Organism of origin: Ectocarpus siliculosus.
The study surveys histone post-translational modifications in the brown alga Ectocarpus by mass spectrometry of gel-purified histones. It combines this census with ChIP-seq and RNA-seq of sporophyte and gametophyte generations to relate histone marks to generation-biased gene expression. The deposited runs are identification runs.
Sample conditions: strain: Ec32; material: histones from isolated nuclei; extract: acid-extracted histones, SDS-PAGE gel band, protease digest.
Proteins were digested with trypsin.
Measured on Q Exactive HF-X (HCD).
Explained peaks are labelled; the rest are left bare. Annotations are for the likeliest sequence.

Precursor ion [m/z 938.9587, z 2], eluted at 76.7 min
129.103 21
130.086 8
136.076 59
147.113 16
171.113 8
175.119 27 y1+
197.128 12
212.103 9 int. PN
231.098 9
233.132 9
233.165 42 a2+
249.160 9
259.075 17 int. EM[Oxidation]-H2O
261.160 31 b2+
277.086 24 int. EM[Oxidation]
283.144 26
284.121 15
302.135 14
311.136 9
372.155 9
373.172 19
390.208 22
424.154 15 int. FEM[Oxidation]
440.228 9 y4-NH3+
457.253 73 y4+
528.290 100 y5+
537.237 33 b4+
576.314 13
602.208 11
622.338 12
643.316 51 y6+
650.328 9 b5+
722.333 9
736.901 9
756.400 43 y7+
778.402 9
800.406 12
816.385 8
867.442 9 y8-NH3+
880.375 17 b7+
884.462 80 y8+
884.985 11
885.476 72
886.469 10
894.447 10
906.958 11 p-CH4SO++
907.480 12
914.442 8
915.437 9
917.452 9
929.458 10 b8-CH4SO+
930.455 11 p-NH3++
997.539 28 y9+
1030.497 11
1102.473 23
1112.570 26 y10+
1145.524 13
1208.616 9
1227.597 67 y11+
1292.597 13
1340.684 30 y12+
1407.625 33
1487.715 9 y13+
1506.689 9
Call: LFEM[Oxidation]IDDIQLDAPNAR 99%
Molecular formula: C81H129N21O28S; Bonds covered: 12 of 15; Protein match: MI domain-containing protein (Esi_0431_0004, D7G128); Location: 190-205; Species: Ectocarpus siliculosus; Order not fixed by the main ion series: L1-F2, P13-A15